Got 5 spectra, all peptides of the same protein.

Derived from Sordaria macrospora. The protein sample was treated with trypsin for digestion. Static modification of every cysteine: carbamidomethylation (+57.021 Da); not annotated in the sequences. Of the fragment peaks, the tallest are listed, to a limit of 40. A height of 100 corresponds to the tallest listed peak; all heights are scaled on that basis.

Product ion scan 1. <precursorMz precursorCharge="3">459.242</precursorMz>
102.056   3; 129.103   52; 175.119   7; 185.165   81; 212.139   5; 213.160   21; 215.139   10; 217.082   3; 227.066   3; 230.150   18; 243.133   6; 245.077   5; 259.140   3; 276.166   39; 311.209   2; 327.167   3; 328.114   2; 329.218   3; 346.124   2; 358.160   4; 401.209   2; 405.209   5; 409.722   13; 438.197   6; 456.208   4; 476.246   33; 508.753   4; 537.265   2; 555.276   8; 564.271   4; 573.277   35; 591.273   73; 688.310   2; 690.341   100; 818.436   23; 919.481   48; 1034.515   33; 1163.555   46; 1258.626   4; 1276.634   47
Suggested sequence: VLEDTKVDAETR [near certain]
Peaks accounted for:
102.056   3 = E immonium; 129.103   52 = n/a; 175.119   7 = y1; 185.165   81 = a2; 212.139   5 = TK-H2O internal; 213.160   21 = b2; 215.139   10 = LE-CO internal; 217.082   3 = DT internal; 227.066   3 = ED-H2O internal; 230.150   18 = TK internal; 243.133   6 = LE internal; 245.077   5 = ED internal; 259.140   3 = y2-NH3; 276.166   39 = y2; 311.209   2 = TKV-H2O internal; 327.167   3 = n/a; 328.114   2 = EDT-H2O internal; 329.218   3 = TKV internal; 346.124   2 = EDT internal; 358.160   4 = LED internal; 401.209   2 = y7-NH3 2+; 405.209   5 = y3; 409.722   13 = y7 2+; 438.197   6 = n/a; 456.208   4 = n/a; 476.246   33 = y4; 508.753   4 = y9-H2O 2+; 537.265   2 = n/a; 555.276   8 = n/a; 564.271   4 = n/a; 573.277   35 = y10-H2O 2+; 591.273   73 = y5; 688.310   2 = n/a; 690.341   100 = y6; 818.436   23 = y7; 919.481   48 = y8; 1034.515   33 = y9; 1163.555   46 = y10; 1258.626   4 = y11-H2O; 1276.634   47 = y11

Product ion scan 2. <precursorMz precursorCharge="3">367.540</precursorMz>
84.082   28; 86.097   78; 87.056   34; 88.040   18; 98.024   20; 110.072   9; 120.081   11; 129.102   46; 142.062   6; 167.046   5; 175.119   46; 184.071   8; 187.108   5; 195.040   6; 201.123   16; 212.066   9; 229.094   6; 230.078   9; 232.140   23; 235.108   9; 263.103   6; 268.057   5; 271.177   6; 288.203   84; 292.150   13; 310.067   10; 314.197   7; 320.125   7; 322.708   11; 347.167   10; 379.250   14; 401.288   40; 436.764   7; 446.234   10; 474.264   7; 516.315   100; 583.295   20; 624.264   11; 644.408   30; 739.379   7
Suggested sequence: NNDLKDLIR [near certain]
Peaks accounted for:
84.082   28 = K-NH3 immonium; 86.097   78 = L/I immonium; 87.056   34 = a1; 88.040   18 = D immonium; 98.024   20 = n/a; 110.072   9 = n/a; 120.081   11 = n/a; 129.102   46 = n/a; 142.062   6 = n/a; 167.046   5 = n/a; 175.119   46 = y1; 184.071   8 = n/a; 187.108   5 = n/a; 195.040   6 = n/a; 201.123   16 = n/a; 212.066   9 = b2-NH3; 229.094   6 = b2; 230.078   9 = ND internal; 232.140   23 = n/a; 235.108   9 = n/a; 263.103   6 = n/a; 268.057   5 = n/a; 271.177   6 = y2-NH3; 288.203   84 = y2; 292.150   13 = n/a; 310.067   10 = n/a; 314.197   7 = y5-NH3 2+; 320.125   7 = n/a; 322.708   11 = y5 2+; 347.167   10 = n/a; 379.250   14 = y6 2+; 401.288   40 = y3; 436.764   7 = y7 2+; 446.234   10 = n/a; 474.264   7 = n/a; 516.315   100 = y4; 583.295   20 = n/a; 624.264   11 = n/a; 644.408   30 = y5; 739.379   7 = n/a

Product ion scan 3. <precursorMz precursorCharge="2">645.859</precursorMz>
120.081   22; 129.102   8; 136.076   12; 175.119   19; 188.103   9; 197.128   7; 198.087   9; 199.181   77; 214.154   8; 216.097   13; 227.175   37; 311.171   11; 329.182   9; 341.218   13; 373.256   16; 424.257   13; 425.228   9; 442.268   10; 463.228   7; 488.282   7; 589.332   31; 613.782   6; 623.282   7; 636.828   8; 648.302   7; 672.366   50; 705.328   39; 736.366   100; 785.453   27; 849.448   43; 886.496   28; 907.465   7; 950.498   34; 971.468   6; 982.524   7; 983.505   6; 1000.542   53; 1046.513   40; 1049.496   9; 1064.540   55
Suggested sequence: LLNTIM(ox)TDVVR [near certain]
Peaks accounted for:
120.081   22 = n/a; 129.102   8 = n/a; 136.076   12 = n/a; 175.119   19 = y1; 188.103   9 = NT-CO internal; 197.128   7 = n/a; 198.087   9 = NT-H2O internal; 199.181   77 = a2; 214.154   8 = n/a; 216.097   13 = NT internal; 227.175   37 = b2; 311.171   11 = LNT-H2O internal; 329.182   9 = LNT internal; 341.218   13 = b3; 373.256   16 = y3; 424.257   13 = b4-H2O; 425.228   9 = y7 2+; 442.268   10 = b4; 463.228   7 = n/a; 488.282   7 = y4; 589.332   31 = y5; 613.782   6 = n/a; 623.282   7 = n/a; 636.828   8 = n/a; 648.302   7 = n/a; 672.366   50 = y6-CH4SO; 705.328   39 = n/a; 736.366   100 = y6; 785.453   27 = y7-CH4SO; 849.448   43 = y7; 886.496   28 = y8-CH4SO; 907.465   7 = n/a; 950.498   34 = y8; 971.468   6 = n/a; 982.524   7 = n/a; 983.505   6 = n/a; 1000.542   53 = y9-CH4SO; 1046.513   40 = n/a; 1049.496   9 = n/a; 1064.540   55 = y9

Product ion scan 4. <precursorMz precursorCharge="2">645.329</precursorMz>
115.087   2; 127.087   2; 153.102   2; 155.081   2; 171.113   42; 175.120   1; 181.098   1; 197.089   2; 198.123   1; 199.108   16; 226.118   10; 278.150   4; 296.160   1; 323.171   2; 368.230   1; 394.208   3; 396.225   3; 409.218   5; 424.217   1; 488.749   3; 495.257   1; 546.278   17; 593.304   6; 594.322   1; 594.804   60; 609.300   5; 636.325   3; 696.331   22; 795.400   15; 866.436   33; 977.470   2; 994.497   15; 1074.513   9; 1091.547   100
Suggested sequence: TPPQAVSAEFSR [near certain]
Peaks accounted for:
115.087   2 = n/a; 127.087   2 = n/a; 153.102   2 = n/a; 155.081   2 = n/a; 171.113   42 = a2; 175.120   1 = y1; 181.098   1 = b2-H2O; 197.089   2 = n/a; 198.123   1 = PQ-CO internal; 199.108   16 = b2; 226.118   10 = PQ internal; 278.150   4 = b3-H2O; 296.160   1 = b3; 323.171   2 = PPQ internal; 368.230   1 = n/a; 394.208   3 = PPQA internal; 396.225   3 = a4; 409.218   5 = y3; 424.217   1 = b4; 488.749   3 = y9-H2O 2+; 495.257   1 = b5; 546.278   17 = y10 2+; 593.304   6 = n/a; 594.322   1 = b6; 594.804   60 = y11 2+; 609.300   5 = y5; 636.325   3 = parent-H2O 2+; 696.331   22 = y6; 795.400   15 = y7; 866.436   33 = y8; 977.470   2 = y9-NH3; 994.497   15 = y9; 1074.513   9 = y10-NH3; 1091.547   100 = y10

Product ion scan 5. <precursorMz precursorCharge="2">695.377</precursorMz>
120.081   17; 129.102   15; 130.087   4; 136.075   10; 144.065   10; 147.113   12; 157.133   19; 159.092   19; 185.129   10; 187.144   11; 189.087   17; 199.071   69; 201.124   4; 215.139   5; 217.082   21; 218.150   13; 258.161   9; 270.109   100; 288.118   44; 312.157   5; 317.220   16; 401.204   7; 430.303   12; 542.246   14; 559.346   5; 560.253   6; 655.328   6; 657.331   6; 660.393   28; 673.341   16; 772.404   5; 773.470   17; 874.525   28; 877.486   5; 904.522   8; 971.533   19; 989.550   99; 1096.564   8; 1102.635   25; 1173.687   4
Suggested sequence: DTAIDTLTEIVAK [near certain]
Peaks accounted for:
120.081   17 = n/a; 129.102   15 = y1-H2O; 130.087   4 = y1-NH3; 136.075   10 = n/a; 144.065   10 = n/a; 147.113   12 = y1; 157.133   19 = AI-CO internal; 159.092   19 = n/a; 185.129   10 = AI internal; 187.144   11 = TL-CO internal; 189.087   17 = a2; 199.071   69 = b2-H2O; 201.124   4 = y2-NH3; 215.139   5 = TL internal; 217.082   21 = b2; 218.150   13 = y2; 258.161   9 = n/a; 270.109   100 = b3-H2O; 288.118   44 = b3; 312.157   5 = n/a; 317.220   16 = y3; 401.204   7 = b4; 430.303   12 = y4; 542.246   14 = n/a; 559.346   5 = y5; 560.253   6 = n/a; 655.328   6 = n/a; 657.331   6 = n/a; 660.393   28 = y6; 673.341   16 = n/a; 772.404   5 = n/a; 773.470   17 = y7; 874.525   28 = y8; 877.486   5 = n/a; 904.522   8 = n/a; 971.533   19 = y9-H2O; 989.550   99 = y9; 1096.564   8 = n/a; 1102.635   25 = y10; 1173.687   4 = y11

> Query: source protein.
Exportin-T (SMACR_02296, A0A8S8ZLK7).

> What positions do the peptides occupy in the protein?
NNDLKDLIR (180-188), DTAIDTLTEIVAK (261-273), LLNTIMTDVVR (322-332), VLEDTKVDAETR (333-344), TPPQAVSAEFSR (719-730).

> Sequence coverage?
They account for 57 of the protein's 1026 residues (6%).